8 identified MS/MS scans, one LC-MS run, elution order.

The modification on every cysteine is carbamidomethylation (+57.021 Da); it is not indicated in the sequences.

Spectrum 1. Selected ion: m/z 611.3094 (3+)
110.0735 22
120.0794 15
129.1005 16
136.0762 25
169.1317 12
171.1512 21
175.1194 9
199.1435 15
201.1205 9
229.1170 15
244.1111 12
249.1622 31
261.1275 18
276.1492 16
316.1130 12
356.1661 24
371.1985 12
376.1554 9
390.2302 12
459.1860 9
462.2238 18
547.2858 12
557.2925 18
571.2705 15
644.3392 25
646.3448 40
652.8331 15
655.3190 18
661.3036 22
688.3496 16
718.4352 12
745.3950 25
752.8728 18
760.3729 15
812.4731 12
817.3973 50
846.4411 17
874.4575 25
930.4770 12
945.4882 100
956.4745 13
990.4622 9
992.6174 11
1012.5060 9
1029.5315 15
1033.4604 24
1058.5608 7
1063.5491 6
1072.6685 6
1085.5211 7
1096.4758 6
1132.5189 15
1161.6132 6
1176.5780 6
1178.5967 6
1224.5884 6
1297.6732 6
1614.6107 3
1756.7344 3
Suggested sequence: VVEEAPSTFLDPDTRR [0.90]
Modifications: none
Elemental formula: C79H126N22O28
Monoisotopic mass: 1830.9112 Da
Bonds covered: 7 of 15
Ion assignments:
| m/z | ion |
|---|---|
| 120.08 | imm F |
| 171.15 | a2 |
| 175.12 | y1 |
| 199.14 | b2 |
| 547.29 | y4 |
| 644.34 | y5 |
| 652.83 | y11²⁺ |
| 688.35 | y12²⁺ |
| 752.87 | y13²⁺ |
| 817.40 | y14²⁺ |

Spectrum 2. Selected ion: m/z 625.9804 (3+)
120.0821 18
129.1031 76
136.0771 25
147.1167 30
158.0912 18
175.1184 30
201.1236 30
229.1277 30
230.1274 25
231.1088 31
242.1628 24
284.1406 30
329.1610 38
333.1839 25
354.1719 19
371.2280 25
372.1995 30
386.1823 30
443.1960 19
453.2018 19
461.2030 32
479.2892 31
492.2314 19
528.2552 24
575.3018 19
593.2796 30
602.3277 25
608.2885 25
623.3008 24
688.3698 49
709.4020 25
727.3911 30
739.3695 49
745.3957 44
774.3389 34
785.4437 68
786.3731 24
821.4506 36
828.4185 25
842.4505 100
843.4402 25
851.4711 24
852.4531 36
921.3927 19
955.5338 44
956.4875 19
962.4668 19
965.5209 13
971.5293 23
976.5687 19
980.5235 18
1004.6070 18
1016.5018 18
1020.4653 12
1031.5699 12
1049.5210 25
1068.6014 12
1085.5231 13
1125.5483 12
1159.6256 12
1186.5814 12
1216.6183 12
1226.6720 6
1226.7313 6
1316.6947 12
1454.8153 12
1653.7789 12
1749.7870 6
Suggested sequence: QFANQANM[+15.9949]IGPWIQNK [0.90]
Modifications: oxidation on M8
Elemental formula: C83H126N24O24S
Monoisotopic mass: 1874.9098 Da
Bonds covered: 6 of 15
Ion assignments:
| m/z | ion |
|---|---|
| 120.08 | imm F |
| 129.10 | y1-H2O |
| 329.16 | b3-H2O |
| 443.20 | b4-H2O |
| 688.37 | y5 |
| 774.34 | b7 |
| 785.44 | y6 |
| 842.45 | y7 |
| 921.39 | b8 |
| 955.53 | y8 |
| 1216.62 | y10 |

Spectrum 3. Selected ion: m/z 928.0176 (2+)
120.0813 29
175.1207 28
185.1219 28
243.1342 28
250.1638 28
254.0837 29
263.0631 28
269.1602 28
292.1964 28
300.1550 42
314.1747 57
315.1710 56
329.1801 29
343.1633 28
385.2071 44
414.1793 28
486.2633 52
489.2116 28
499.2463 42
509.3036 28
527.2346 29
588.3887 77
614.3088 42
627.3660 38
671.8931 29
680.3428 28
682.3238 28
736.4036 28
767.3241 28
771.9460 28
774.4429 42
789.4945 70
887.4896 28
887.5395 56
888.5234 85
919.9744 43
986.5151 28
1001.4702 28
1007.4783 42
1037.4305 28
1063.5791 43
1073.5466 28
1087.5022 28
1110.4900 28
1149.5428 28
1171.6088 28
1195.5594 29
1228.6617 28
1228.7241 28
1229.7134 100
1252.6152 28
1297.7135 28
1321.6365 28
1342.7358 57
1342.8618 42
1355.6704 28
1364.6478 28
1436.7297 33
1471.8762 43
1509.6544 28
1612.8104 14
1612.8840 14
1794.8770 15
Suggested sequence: ALEAELNNLIADKTALR [0.90]
Modifications: none
Elemental formula: C80H139N23O27
Monoisotopic mass: 1854.0211 Da
Bonds covered: 6 of 16
Organism: Cyprinus carpio
Ion assignments:
| m/z | ion |
|---|---|
| 175.12 | y1 |
| 314.17 | b3 |
| 385.21 | b4 |
| 588.39 | y5 |
| 887.54 | y8 |
| 1063.58 | b10-H2O |
| 1228.72 | y11 |

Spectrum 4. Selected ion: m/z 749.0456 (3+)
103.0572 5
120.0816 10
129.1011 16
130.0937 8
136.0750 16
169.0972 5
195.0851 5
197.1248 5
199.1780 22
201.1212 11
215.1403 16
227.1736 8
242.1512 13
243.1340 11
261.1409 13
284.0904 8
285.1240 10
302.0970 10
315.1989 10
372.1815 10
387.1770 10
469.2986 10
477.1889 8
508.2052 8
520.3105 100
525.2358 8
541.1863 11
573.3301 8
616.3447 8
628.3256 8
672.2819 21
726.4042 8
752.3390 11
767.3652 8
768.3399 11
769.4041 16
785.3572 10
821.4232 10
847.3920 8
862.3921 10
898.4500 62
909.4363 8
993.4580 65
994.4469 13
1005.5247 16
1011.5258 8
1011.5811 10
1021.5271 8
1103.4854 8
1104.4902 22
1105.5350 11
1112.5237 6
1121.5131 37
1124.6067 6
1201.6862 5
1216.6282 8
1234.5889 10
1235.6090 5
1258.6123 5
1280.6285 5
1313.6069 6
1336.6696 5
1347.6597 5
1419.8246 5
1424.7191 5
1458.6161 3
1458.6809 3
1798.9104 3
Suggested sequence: IIIEEGNEILQGDEGDPYLK [0.90]
Modifications: none
Elemental formula: C99H157N23O36
Monoisotopic mass: 2244.1162 Da
Bonds covered: 9 of 19
Ion assignments:
| m/z | ion |
|---|---|
| 129.10 | y1-H2O |
| 136.08 | imm Y |
| 199.18 | a2 |
| 227.17 | b2 |
| 243.13 | internal IE |
| 302.10 | internal GDE |
| 469.30 | b4 |
| 520.31 | y4 |
| 769.40 | b7 |
| 898.45 | b8 |
| 993.46 | y9 |
| 1011.53 | b9 |
| 1103.49 | y10-H2O |
| 1104.49 | y10-NH3 |
| 1121.51 | y10 |
| 1124.61 | b10 |
| 1234.59 | y11 |
| 1347.66 | y12 |
| 1424.72 | b13 |
| 1458.68 | y13-H2O |

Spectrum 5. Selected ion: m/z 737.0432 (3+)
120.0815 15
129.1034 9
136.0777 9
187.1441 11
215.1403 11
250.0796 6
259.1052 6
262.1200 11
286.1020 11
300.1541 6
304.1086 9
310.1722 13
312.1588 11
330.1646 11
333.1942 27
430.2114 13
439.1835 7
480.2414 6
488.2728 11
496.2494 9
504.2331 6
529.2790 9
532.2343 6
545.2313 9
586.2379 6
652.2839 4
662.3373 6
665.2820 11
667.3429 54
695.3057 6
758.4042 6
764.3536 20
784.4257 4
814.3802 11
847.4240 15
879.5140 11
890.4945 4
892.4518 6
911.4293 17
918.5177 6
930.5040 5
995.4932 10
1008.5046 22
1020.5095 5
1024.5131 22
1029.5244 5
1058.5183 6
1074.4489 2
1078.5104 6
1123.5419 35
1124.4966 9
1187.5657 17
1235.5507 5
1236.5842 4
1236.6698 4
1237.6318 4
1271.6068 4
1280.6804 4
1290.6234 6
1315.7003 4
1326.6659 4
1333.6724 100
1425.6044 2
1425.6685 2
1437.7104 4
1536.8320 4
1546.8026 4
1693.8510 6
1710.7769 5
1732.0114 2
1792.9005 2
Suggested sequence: LTDSVFGGVPIDSHDVFLYK [0.99]
Modifications: none
Elemental formula: C103H153N23O31
Monoisotopic mass: 2208.1103 Da
Bonds covered: 10 of 19
Ion assignments:
| m/z | ion |
|---|---|
| 120.08 | imm F |
| 129.10 | y1-H2O |
| 136.08 | imm Y |
| 187.14 | a2 |
| 215.14 | b2 |
| 262.12 | internal FGG |
| 310.17 | y2 |
| 312.16 | b3-H2O |
| 330.16 | b3 |
| 496.25 | y8-NH3²⁺ |
| 665.28 | internal PIDSHD |
| 667.34 | y11²⁺ |
| 784.43 | y6 |
| 847.42 | y15²⁺ |
| 1008.50 | y8 |
| 1123.54 | y9 |
| 1333.67 | y11 |
| 1546.80 | y14 |
| 1693.85 | y15 |
| 1792.90 | y16 |

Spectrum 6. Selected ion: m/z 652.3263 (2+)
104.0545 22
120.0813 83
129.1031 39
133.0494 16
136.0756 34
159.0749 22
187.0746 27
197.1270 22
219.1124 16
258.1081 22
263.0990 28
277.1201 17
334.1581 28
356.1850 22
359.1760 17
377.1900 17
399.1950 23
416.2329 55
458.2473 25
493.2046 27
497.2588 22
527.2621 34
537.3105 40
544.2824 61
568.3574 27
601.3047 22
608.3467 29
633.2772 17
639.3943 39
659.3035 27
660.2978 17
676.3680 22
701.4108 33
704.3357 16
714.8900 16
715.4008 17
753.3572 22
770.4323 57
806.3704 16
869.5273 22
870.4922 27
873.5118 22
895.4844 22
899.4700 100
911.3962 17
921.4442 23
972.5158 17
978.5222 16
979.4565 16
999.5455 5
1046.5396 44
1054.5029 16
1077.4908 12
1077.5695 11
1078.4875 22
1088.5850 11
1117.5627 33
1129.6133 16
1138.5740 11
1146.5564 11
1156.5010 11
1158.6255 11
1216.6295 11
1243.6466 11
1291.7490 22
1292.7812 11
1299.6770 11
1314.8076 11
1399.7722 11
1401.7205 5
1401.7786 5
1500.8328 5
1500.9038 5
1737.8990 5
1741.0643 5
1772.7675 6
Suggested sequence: GEAFEMFFVVK [0.99]
Modifications: none
Elemental formula: C63H90N12O16S
Monoisotopic mass: 1302.6318 Da
Bonds covered: 5 of 10
Ion assignments:
| m/z | ion |
|---|---|
| 104.05 | imm M |
| 120.08 | imm F |
| 129.10 | y1-H2O |
| 159.07 | a2 |
| 187.07 | b2 |
| 258.11 | b3 |
| 639.39 | y5 |
| 770.43 | y6 |
| 899.47 | y7 |
| 1046.54 | y8 |
| 1117.56 | y9 |

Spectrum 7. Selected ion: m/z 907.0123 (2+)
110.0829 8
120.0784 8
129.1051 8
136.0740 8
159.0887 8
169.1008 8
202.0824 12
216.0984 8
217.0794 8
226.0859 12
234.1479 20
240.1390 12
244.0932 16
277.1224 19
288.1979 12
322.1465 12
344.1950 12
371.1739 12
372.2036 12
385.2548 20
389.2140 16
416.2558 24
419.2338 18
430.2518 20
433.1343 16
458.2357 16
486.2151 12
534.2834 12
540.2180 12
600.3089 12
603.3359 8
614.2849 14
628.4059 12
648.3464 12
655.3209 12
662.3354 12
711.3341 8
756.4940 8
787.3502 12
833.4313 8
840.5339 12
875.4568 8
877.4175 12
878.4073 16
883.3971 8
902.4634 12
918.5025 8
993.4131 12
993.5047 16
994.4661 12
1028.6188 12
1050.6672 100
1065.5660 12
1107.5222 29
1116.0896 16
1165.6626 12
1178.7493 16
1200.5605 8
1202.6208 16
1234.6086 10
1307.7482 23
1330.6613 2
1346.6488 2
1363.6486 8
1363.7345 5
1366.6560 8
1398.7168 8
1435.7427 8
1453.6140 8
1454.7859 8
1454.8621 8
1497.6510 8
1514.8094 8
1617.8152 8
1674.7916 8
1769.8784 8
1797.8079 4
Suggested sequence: LSSAFEQPLGSVVLPIR [0.90]
Modifications: none
Elemental formula: C83H137N21O24
Monoisotopic mass: 1812.0145 Da
Bonds covered: 6 of 16
Ion assignments:
| m/z | ion |
|---|---|
| 120.08 | imm F |
| 288.20 | y2 |
| 385.25 | y3 |
| 840.53 | y8 |
| 1050.67 | y10 |
| 1307.75 | y12 |
| 1454.86 | y13 |

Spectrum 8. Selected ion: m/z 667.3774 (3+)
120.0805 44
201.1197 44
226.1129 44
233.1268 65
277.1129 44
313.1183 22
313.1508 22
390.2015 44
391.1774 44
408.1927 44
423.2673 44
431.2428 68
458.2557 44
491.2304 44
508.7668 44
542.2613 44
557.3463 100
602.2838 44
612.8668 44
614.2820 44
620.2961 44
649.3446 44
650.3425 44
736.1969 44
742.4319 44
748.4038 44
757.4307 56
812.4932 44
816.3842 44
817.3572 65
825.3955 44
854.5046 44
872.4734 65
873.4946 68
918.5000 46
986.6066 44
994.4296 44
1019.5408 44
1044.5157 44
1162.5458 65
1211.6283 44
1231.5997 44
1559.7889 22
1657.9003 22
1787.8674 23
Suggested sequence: M[+15.9949]IFQIVLGPLSVEVPVSR [0.90]
Modifications: oxidation on M1
Elemental formula: C92H154N22O25S
Monoisotopic mass: 1999.1176 Da
Bonds covered: 6 of 17
Organism: Cyprinus carpio
Ion assignments:
| m/z | ion |
|---|---|
| 120.08 | imm F |
| 408.19 | b3 |
| 557.35 | y5 |
| 649.34 | b5 |
| 748.40 | b6 |
| 854.50 | b8-CH4SO |
| 872.47 | y8 |
| 918.50 | b8 |

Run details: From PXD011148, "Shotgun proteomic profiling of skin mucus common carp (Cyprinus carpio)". Source organism: Cyprinus carpio. Sample conditions: material: skin mucus; treatment: Ichthyophthirius multifiliis exposure by cohabitation; time: 1 day post-exposure; group: exposed 1 day. Protease for the digest: trypsin. Spectrometer: TripleTOF 5600.